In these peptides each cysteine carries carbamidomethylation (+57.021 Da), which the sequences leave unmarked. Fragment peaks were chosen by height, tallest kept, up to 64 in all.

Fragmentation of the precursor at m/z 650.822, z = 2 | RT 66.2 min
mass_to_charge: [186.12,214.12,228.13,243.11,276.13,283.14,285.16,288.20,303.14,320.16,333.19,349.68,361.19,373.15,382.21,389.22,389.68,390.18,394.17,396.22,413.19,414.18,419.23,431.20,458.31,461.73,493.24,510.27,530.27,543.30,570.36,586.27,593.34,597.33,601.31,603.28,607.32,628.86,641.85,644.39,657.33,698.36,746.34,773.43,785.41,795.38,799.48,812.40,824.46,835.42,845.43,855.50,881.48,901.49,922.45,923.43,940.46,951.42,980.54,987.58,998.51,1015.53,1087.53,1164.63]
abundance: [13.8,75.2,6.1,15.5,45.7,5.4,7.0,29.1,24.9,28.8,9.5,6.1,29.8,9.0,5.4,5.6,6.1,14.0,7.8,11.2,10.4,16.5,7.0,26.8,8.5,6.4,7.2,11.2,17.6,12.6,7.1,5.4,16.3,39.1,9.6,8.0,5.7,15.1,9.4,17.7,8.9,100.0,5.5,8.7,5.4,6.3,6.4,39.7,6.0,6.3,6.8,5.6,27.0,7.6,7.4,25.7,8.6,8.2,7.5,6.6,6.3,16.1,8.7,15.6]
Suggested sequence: (+43.01)-GLFQNPAVQFH [secure, 99%]
Monoisotopic mass: 1299.6360 Da
Bonds covered: 8 of 10
Organism: Homo sapiens
Measured neutral mass: 1299.629 Da
Marked peaks:
y2 +FH 303.14
y3 +Q 431.20
y4 +V 530.27
y5 +A 601.31
y6 +P 698.36
y6++ 349.68
y7 +N 812.40
y8 +Q 940.46
y9 +F 1087.53
b2 +(+43.01)-GL 214.12
b3 +F 361.19
b5 +QN 603.28
b9 998.51
y3-H2O 413.19
y3-NH3 414.18
y7-NH3 795.38
y8-NH3 923.43
a2 186.12
a3 333.19
VQ internal 228.13
QN internal 243.11
FQ internal 276.13
NPA internal 283.14
NPAV internal 382.21
LFQ internal 389.22
FQN internal 390.18
PAVQ internal 396.22

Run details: The sample comes from Homo sapiens. Conditions of this sample: strain: BT-474; material: cultured breast cancer cells; extract: full proteome, hydrophilic strong anion exchange fractionation; fraction: 7. Fragmentation type: HCD.